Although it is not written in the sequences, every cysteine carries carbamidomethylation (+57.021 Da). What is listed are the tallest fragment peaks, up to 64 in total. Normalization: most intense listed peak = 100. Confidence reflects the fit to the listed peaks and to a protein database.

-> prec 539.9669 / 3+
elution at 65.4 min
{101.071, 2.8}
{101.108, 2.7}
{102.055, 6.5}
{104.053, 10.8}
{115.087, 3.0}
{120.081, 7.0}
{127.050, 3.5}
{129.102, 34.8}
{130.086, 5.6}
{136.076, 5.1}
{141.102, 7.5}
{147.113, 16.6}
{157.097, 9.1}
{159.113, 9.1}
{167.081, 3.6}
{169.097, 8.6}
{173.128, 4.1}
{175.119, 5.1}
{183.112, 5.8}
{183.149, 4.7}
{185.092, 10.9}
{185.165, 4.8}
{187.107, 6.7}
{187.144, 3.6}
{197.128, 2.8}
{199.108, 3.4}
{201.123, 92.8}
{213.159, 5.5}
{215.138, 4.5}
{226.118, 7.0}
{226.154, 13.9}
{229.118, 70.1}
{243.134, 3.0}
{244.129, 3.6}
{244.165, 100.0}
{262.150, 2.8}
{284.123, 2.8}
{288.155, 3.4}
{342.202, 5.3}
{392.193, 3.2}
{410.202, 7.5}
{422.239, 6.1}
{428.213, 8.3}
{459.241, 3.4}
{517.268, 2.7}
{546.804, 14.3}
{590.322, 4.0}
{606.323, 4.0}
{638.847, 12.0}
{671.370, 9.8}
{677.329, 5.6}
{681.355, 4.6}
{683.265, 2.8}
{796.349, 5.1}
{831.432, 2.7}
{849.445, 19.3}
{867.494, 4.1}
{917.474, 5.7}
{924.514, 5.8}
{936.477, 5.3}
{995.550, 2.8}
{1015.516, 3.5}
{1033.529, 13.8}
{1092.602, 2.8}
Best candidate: DLLPSPAGPVPSKDPK (0.99)
PTMs: none
Monoisotopic mass: 1616.8774 Da
Cleavages seen: 10 of 15
Taxon: Homo sapiens
Interpreted peaks:
{101.071, 2.8} [none]
{101.108, 2.7} [Imm-K]
{102.055, 6.5} [none]
{104.053, 10.8} [none]
{115.087, 3.0} [none]
{120.081, 7.0} [none]
{127.050, 3.5} [none]
{129.102, 34.8} [y1-H2O]
{130.086, 5.6} [y1-NH3]
{136.076, 5.1} [none]
{141.102, 7.5} [internal PA-CO]
{147.113, 16.6} [y1]
{157.097, 9.1} [internal PS-CO]
{159.113, 9.1} [none]
{167.081, 3.6} [internal PS-H2O]
{169.097, 8.6} [internal PA]
{173.128, 4.1} [none]
{175.119, 5.1} [none]
{183.112, 5.8} [none]
{183.149, 4.7} [none]
{185.092, 10.9} [internal PS]
{185.165, 4.8} [none]
{187.107, 6.7} [none]
{187.144, 3.6} [none]
{197.128, 2.8} [internal PV]
{199.108, 3.4} [none]
{201.123, 92.8} [a2]
{213.159, 5.5} [none]
{215.138, 4.5} [none]
{226.118, 7.0} [internal PAG]
{226.154, 13.9} [y2-H2O]
{229.118, 70.1} [b2]
{243.134, 3.0} [none]
{244.129, 3.6} [internal KD]
{244.165, 100.0} [y2]
{262.150, 2.8} [none]
{284.123, 2.8} [none]
{288.155, 3.4} [none]
{342.202, 5.3} [b3]
{392.193, 3.2} [none]
{410.202, 7.5} [internal PSPAG]
{422.239, 6.1} [internal PAGPV]
{428.213, 8.3} [internal PSKD]
{459.241, 3.4} [none]
{517.268, 2.7} [none]
{546.804, 14.3} [y11^2]
{590.322, 4.0} [y12^2]
{606.323, 4.0} [none]
{638.847, 12.0} [y13^2]
{671.370, 9.8} [y6]
{677.329, 5.6} [none]
{681.355, 4.6} [none]
{683.265, 2.8} [none]
{796.349, 5.1} [none]
{831.432, 2.7} [none]
{849.445, 19.3} [none]
{867.494, 4.1} [y8]
{917.474, 5.7} [none]
{924.514, 5.8} [y9]
{936.477, 5.3} [none]
{995.550, 2.8} [y10]
{1015.516, 3.5} [none]
{1033.529, 13.8} [none]
{1092.602, 2.8} [y11]

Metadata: The biological material was derived from Homo sapiens. Conditions of this sample: method: strong cation exchange fractionation; extract: strong cation exchange peptide fraction; fraction: SCX fraction 3. The peptides come from proteins digested with trypsin. Method used for fragmentation: HCD.